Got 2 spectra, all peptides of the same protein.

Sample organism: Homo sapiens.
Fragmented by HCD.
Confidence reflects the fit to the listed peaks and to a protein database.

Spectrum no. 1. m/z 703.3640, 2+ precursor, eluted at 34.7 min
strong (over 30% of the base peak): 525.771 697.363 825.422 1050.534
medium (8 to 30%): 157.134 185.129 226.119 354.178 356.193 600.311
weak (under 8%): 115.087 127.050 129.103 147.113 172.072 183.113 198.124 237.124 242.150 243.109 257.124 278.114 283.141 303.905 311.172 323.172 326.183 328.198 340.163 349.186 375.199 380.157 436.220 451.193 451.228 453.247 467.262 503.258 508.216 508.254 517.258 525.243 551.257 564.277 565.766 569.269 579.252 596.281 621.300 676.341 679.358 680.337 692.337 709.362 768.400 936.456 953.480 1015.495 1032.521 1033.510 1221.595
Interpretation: IAGNPQGAPPQGGNK (confidence 0.99)
Fragment assignments:
  129.103 y1-H2O
  147.113 y1
  157.134 a2
  172.072 int GN
  185.129 b2
  198.124 int PQ-CO
  226.119 int PQ
  242.150 b3
  243.109 int AGN
  257.124 int QGA
  283.141 int PQG
  323.172 int PPQ
  328.198 a4
  340.163 int NPQ
  349.186 y7²⁺
  354.178 int PQGA
  356.193 b4
  375.199 y4
  436.220 b5-NH3
  451.228 int PQGAP
  453.247 b5
  503.258 y5
  517.258 y11-NH3²⁺
  525.771 y11²⁺
  551.257 int PPQGGN
  564.277 b6-NH3
  600.311 y6
  621.300 b7-NH3
  680.337 y7-NH3
  692.337 b8-NH3
  697.363 y7
  709.362 b8
  768.400 y8
  825.422 y9
  936.456 y10-NH3
  953.480 y10
  1033.510 y11-NH3
  1050.534 y11
  1221.595 y13

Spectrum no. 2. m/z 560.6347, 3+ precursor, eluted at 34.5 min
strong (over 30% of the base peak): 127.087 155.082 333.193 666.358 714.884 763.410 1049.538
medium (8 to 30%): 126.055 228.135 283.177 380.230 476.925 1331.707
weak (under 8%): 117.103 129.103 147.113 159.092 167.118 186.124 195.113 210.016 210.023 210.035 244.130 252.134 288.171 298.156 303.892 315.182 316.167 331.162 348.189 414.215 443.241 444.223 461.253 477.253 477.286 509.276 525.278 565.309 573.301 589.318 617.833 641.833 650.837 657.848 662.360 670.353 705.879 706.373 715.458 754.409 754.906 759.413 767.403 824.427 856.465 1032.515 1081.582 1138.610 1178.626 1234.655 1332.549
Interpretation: GPPPPGKPQGPPPQGGSK (confidence 0.99)
Fragment assignments:
  127.087 a2
  129.103 y1-H2O
  147.113 y1
  155.082 b2
  167.118 int PP-CO
  186.124 int GK
  195.113 int PP
  252.134 b3
  283.177 int PGK
  331.162 y4-NH3
  348.189 y4
  380.230 int PPGK
  476.925 y15³⁺
  477.286 int PPPGK
  509.276 y16³⁺
  525.278 y11²⁺
  565.309 int PGKPQG
  573.301 y6
  589.318 y12²⁺
  617.833 y13²⁺
  657.848 b14-H2O²⁺
  666.358 y14²⁺
  670.353 y7
  705.879 y15-H2O²⁺
  706.373 y15-NH3²⁺
  714.884 y15²⁺
  754.409 y16-H2O²⁺
  754.906 y16-H2O²⁺ iso1
  763.410 y16²⁺
  767.403 y8
  824.427 y9
  856.465 b9
  1032.515 y11-NH3
  1049.538 y11
  1234.655 y13
  1331.707 y14

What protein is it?
Basic salivary proline-rich protein 2 (PRB2, P02812).

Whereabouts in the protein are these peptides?
IAGNPQGAPPQGGNK (32-46), GPPPPGKPQGPPPQGGSK (276-293).

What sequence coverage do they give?
Out of 416 residues, 33; that is 8%.